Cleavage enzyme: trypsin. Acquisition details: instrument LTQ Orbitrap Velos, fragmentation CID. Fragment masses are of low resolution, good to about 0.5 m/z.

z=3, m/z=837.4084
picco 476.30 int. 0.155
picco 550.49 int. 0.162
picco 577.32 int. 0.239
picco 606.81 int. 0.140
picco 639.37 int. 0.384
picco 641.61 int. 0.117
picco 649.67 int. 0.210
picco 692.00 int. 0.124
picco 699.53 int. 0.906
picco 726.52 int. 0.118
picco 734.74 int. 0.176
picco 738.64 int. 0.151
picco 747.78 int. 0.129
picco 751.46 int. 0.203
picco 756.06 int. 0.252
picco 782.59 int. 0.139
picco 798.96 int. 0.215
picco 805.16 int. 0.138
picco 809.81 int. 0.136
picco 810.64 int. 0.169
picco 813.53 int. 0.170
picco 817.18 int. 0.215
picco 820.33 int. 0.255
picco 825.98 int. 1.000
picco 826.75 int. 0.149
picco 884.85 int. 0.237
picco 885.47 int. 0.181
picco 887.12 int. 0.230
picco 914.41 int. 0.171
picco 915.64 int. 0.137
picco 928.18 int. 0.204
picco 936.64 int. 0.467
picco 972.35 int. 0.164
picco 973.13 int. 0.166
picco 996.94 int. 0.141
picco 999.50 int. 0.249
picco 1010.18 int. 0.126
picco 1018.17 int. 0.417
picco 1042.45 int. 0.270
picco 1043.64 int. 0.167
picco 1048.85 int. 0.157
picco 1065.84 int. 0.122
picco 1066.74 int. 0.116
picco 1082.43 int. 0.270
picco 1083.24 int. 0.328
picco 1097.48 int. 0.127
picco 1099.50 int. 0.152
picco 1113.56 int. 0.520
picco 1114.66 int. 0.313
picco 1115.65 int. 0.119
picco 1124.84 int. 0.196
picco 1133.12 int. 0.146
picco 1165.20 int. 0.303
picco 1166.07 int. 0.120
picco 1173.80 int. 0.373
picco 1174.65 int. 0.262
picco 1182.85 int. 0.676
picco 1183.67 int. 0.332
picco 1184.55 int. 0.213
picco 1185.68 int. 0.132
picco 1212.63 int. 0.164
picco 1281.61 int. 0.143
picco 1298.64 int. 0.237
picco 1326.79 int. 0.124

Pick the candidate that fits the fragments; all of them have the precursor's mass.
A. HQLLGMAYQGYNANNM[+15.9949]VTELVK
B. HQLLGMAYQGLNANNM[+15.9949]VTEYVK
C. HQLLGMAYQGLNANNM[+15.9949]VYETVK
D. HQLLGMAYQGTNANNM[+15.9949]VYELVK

Option C.

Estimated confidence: 99%
Assigned peaks:
476.30	y4
550.49	b10^2+
606.81	b11^2+
639.37	y5
699.53	b13^2+
751.46	b7
798.96	y14^2+
813.53	b15^2+
885.47	y7
887.12	b16^2+
914.41	b8
936.64	b17^2+
999.50	y8
1010.18	y18^2+
1018.17	b18^2+
1042.45	b9
1043.64	b9 isotope
1099.50	b10
1113.56	y9
1114.66	y9 isotope
1133.12	b20^2+
1173.80	b21-H2O^2+
1182.85	b21^2+
1184.55	y10
1185.68	y10 isotope
1212.63	b11
1281.61	y11-NH3
1298.64	y11